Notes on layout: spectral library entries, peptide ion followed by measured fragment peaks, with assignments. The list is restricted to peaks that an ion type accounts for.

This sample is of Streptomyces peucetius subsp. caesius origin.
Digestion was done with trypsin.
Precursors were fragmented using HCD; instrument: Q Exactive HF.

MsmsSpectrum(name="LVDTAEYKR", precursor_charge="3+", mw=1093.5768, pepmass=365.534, ions=[(882.4267, 8.72, "y7"), (666.3571, 18.99, "y5"), (595.3204, 17.43, "y4"), (466.2780, 12.54, "y3"), (333.6828, 8.91, "y5 2+"), (303.2155, 6.12, "y2"), (213.1583, 4.96, "b2"), (185.1653, 20.07, "a2"), (175.1190, 34.81, "y1"), (136.0758, 27.69, "imm Y"), (102.0553, 8.17, "imm E"), (86.0970, 100.00, "imm L/I"), (84.0814, 29.35, "imm K-NH3"), (84.0453, 10.59, "imm E-H2O")])
Match confidence: 0.99

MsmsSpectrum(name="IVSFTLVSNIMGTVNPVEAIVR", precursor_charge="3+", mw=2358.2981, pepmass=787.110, ions=[(1285.6954, 29.35, "y12"), (1267.6760, 10.38, "y12-H2O"), (1154.6530, 51.07, "y11"), (1136.6405, 9.16, "y11-H2O"), (1097.6361, 10.08, "y10"), (1074.6230, 10.36, "b10"), (996.5854, 18.41, "y9"), (961.5315, 6.71, "b9"), (943.5250, 6.23, "b9-H2O"), (897.5165, 96.19, "y8"), (880.4918, 9.99, "y8-NH3"), (783.4727, 100.00, "y7"), (760.4624, 7.97, "b7"), (742.4492, 6.41, "b7-H2O"), (661.3959, 10.91, "b6"), (643.3843, 12.57, "b6-H2O"), (587.3524, 24.51, "y5"), (548.3080, 14.86, "b5"), (530.2971, 16.81, "b5-H2O"), (458.3096, 25.37, "y4"), (449.2388, 9.52, "int SFTL"), (414.2321, 6.42, "int LVSN"), (397.2082, 7.14, "int PVEA"), (392.2398, 13.77, "y7 2+"), (387.2716, 8.37, "y3"), (336.1554, 12.74, "int SFT"), (326.1731, 5.72, "int PVE"), (318.1446, 14.43, "int SFT-H2O"), (315.1666, 12.82, "int SNI"), (301.1508, 4.45, "int VSN"), (300.1916, 9.28, "b3"), (282.1813, 10.28, "b3-H2O"), (274.1877, 8.73, "y2"), (235.1082, 4.40, "int SF"), (215.1397, 8.34, "int TL"), (214.1188, 5.67, "int VN"), (213.1599, 28.71, "b2"), (207.1130, 6.64, "int SF-CO"), (202.0823, 13.93, "int SN"), (197.1285, 8.48, "int PV"), (185.1651, 50.68, "a2"), (175.1190, 14.48, "y1"), (169.1338, 11.47, "int PV-CO")])
Match confidence: 0.99